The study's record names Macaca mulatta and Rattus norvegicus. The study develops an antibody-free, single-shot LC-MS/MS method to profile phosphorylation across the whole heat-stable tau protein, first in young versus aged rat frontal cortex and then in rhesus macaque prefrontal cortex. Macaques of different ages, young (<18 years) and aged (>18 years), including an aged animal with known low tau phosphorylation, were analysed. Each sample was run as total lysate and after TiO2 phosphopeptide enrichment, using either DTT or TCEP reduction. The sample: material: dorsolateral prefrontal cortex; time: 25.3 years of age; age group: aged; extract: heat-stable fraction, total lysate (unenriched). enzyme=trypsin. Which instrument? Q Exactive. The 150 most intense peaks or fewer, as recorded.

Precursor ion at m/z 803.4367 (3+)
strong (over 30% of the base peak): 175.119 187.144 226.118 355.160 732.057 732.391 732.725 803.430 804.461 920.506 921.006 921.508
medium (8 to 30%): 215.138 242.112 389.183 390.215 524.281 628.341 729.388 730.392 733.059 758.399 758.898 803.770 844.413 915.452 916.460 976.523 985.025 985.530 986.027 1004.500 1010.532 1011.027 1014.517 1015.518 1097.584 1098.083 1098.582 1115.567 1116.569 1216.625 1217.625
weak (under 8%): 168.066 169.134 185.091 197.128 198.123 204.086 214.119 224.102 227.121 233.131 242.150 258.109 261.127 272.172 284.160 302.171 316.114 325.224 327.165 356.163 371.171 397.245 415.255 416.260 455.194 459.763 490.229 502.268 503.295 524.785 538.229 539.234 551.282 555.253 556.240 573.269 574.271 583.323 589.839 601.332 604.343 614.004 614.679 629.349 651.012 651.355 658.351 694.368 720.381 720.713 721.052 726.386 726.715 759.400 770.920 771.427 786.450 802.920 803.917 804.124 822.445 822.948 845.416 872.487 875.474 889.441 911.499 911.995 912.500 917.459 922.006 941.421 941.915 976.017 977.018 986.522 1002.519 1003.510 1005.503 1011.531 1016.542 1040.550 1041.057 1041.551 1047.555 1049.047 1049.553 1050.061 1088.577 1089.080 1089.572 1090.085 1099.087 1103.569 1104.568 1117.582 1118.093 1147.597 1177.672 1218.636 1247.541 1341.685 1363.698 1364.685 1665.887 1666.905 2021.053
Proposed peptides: {"TLPQEPVKPQKDEVLRYPDR": "fairly confident"}
Molecular formula: C107H174N30O33 | Calculated mass: 2407.2860 Da | Precursor mass error: +1.0 ppm | Matched intensity: 56% | Bond coverage: 9 of 19 | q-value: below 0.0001 | Residues whose order the peaks leave open: T1-L2, P6-V7, P9-D12, V14-D19
Fragment ions:
- 175.119: y1+
- 187.144: a2+
- 197.128: b2-H2O+
- 215.138: b2+
- 325.224: internal PVK
- 355.160: internal PQE
- 356.163: internal PQE iso1
- 459.763: y7++
- 524.281: y8++
- 524.785: y8++ iso1
- 551.282: b5-H2O+
- 732.057: y18+++
- 732.391: y18+++ iso1
- 732.725: y18+++ iso2
- 733.059: y18+++ iso3
- 758.399: y12++
- 758.898: y12++ iso1
- 759.400: y12++ iso2
- 803.430: precursor+++
- 803.770: precursor+++ iso1
- 822.445: y13++
- 822.948: y13++ iso1
- 911.499: y15-H2O++
- 911.995: y15-NH3++
- 912.500: y15-NH3++ iso1
- 920.506: y15++
- 921.006: y15++ iso1
- 921.508: y15++ iso2
- 922.006: y15++ iso3
- 976.017: y16-H2O++
- 976.523: y16-H2O++ iso1
- 977.018: y16-H2O++ iso2
- 985.025: y16++
- 985.530: y16++ iso1
- 986.027: y16++ iso2
- 986.522: y16++ iso3
- 1040.550: y17-NH3++
- 1041.057: y17-NH3++ iso1
- 1041.551: y17-NH3++ iso2
- 1047.555: y8+
- 1049.047: y17++
- 1049.553: y17++ iso1
- 1050.061: y17++ iso2
- 1088.577: y18-H2O++
- 1089.080: y18-H2O++ iso1
- 1097.584: y18++
- 1098.083: y18++ iso1
- 1098.582: y18++ iso2
- 1099.087: y18++ iso3